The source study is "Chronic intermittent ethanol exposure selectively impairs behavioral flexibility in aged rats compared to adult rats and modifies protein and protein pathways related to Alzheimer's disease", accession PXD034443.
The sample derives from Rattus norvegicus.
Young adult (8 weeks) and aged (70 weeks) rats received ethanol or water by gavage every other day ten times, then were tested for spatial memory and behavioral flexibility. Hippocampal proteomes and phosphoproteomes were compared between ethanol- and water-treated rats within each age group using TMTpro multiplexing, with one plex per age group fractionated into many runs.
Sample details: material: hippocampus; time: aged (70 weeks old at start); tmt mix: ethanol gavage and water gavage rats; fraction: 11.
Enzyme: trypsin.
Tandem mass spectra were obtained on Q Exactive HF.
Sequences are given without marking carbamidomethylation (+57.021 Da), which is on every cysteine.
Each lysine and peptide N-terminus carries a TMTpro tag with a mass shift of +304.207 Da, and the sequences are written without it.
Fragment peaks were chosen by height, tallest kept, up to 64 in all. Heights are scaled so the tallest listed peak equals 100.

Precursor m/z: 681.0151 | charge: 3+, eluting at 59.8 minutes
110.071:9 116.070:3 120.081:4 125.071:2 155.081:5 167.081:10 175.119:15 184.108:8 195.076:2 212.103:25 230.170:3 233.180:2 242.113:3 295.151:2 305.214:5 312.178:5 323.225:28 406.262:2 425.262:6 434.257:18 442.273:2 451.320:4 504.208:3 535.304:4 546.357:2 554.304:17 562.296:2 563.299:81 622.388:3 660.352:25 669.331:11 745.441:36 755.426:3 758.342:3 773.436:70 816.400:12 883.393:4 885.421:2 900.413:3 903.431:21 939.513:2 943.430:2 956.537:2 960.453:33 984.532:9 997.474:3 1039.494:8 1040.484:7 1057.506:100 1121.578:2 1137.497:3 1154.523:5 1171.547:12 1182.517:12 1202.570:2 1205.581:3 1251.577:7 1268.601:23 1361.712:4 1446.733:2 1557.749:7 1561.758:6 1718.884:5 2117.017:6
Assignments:
y1 +R 175.119
y2 +H 312.178
y3 +L 425.262
y4 +E 554.304
y5 +D 669.331
y6 +F 816.400
y7 +S 903.431
y8 +G 960.453
y9 +P 1057.506
y10 +N 1171.547
y11 +P 1268.601
b1 +E 434.257
b2 +E 563.299
b3 +P 660.352
b4 +L 773.436
b6 +PN 984.532
y2-NH3 295.151
y7-H2O 885.421
y8-NH3 943.430
y9-H2O 1039.494
y9-NH3 1040.484
y10-NH3 1154.523
y11-NH3 1251.577
b4-H2O 755.426
b8-NH3 1121.578
a1 406.262
a2 535.304
a4 745.441
a6 956.537
int(PG) 155.081
int(PN-CO) 184.108
int(PN) 212.103
int(PGS) 242.113
int(PGSFD) 504.208
H immonium 110.071
F immonium 120.081
cleaved tag 305.214
Peptide call: EEPLPNPGSFDELHR
P(correct): 99%
Modifications: only the fixed ones; Molecular formula: C84[13C]7H138N22[15N]2O29; Monoisotopic mass: 2040.0237 Da; Precursor error: -0.1 ppm; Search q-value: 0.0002; Residues the ladder does not order: none